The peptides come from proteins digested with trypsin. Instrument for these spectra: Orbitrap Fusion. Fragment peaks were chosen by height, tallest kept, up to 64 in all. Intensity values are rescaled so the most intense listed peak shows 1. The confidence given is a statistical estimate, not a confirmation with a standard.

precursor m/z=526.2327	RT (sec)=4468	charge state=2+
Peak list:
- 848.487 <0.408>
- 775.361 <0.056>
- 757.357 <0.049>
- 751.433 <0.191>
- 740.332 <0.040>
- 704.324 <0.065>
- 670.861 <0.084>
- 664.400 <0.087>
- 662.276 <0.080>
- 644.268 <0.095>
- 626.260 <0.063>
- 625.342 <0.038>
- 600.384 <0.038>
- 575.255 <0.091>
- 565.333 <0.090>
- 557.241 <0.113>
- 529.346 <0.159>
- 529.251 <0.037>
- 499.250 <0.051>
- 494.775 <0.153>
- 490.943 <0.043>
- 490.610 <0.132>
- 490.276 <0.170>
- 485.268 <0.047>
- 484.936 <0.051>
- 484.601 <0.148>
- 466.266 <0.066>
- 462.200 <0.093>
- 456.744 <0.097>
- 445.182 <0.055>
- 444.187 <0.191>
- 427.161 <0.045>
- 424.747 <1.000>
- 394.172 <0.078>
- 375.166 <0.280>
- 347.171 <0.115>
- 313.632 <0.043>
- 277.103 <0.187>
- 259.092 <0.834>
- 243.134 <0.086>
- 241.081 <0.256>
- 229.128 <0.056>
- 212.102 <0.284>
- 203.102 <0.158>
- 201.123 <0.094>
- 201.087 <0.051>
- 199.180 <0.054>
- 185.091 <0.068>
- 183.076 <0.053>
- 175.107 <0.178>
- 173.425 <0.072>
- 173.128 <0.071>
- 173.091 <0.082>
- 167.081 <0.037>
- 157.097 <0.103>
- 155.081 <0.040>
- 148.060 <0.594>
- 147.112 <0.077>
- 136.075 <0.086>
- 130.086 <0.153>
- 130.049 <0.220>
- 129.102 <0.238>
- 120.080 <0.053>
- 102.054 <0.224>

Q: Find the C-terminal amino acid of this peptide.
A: It is glutamate (E).

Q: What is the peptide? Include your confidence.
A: EAPNYSIEE, 99%

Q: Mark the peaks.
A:
| m/z | ion |
|---|---|
| 259.092 | y2-18 |
| 148.060 | y1 |
| 375.166 | internal PNY |
| 102.054 | a1 |
| 130.049 | y1-18 |
| 277.103 | y2 |
| 644.268 | b6-18 |
| 462.200 | internal PNYS |
| 136.075 | imm. Y |
| 173.091 | a2 |
| 662.276 | b6 |
| 394.172 | b4-18 |
| 704.324 | internal PNYSIE |
| 775.361 | b7 |
| 183.076 | b2-18 |
| 201.087 | b2 |
| 757.357 | b7-18 |

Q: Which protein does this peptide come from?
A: Inosine-5'-monophosphate dehydrogenase (guaB, A0A3E2VQU0, Enterocloster citroniae), residues 476 to 484; number of other genes with the same peptide: 2.

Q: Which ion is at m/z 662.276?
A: Ion: b6. m/z: 662.276. Corresponds to the first 6 residues (EAPNYS), charge 1+.

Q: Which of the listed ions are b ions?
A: b2, b6 and b7.

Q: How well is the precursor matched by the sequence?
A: Theoretical m/z = 526.2326, thus error = +0.3 ppm.